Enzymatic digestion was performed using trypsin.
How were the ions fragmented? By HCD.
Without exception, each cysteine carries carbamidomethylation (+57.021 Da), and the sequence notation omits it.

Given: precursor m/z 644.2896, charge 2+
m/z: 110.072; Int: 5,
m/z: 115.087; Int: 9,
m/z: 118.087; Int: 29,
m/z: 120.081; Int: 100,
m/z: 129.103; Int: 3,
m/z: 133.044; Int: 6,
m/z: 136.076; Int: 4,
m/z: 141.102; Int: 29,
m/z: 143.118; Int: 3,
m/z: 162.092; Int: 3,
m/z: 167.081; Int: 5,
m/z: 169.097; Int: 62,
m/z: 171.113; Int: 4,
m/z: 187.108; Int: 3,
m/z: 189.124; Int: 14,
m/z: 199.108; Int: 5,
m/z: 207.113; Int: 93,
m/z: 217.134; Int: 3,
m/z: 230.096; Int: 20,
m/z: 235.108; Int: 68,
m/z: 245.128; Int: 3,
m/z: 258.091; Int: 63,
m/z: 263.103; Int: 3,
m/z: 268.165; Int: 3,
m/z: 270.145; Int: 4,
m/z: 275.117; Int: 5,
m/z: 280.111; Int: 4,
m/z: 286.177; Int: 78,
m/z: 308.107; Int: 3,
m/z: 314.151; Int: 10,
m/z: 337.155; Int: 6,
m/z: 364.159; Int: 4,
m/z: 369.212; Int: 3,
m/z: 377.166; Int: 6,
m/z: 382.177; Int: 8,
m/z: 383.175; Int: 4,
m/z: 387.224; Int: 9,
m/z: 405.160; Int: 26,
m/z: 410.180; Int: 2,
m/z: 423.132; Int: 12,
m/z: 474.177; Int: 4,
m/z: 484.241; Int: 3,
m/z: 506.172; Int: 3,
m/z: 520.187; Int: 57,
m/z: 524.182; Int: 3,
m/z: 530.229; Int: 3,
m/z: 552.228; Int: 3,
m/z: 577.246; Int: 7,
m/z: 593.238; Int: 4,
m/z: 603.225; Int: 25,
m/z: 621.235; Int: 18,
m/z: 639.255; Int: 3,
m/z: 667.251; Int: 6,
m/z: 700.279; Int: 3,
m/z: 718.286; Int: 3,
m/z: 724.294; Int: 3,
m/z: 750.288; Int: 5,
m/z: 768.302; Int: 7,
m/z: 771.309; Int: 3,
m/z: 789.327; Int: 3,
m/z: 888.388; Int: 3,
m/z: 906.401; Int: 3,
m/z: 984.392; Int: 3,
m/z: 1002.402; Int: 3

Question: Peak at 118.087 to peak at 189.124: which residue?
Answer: The difference is 71.037, which corresponds to alanine (A), residue mass 71.037.

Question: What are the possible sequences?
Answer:
#1 SFFPCFDTPAV	near certain, 99%

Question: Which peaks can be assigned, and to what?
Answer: [(118.087, "y1"), (120.081, "imm. F"), (133.044, "imm. C(cam)"), (141.102, "internal PA-CO"), (169.097, "internal PA"), (171.113, "y2-H2O"), (189.124, "y2"), (199.108, "internal TP"), (207.113, "a2"), (217.134, "internal FP-CO"), (230.096, "internal PC-CO"), (235.108, "b2"), (245.128, "internal FP"), (258.091, "internal PC"), (263.103, "internal FD"), (268.165, "y3-H2O"), (270.145, "internal TPA"), (280.111, "internal CF-CO"), (286.177, "y3"), (308.107, "internal CF"), (369.212, "y4-H2O"), (382.177, "b3"), (387.224, "y4"), (405.160, "internal FPC"), (423.132, "internal CFD"), (484.241, "y5-H2O"), (520.187, "internal PCFD"), (524.182, "internal CFDT"), (552.228, "internal FFPC"), (621.235, "internal PCFDT"), (639.255, "b5"), (718.286, "internal PCFDTP"), (888.388, "y8-H2O"), (906.401, "y8"), (984.392, "b8-H2O"), (1002.402, "b8")]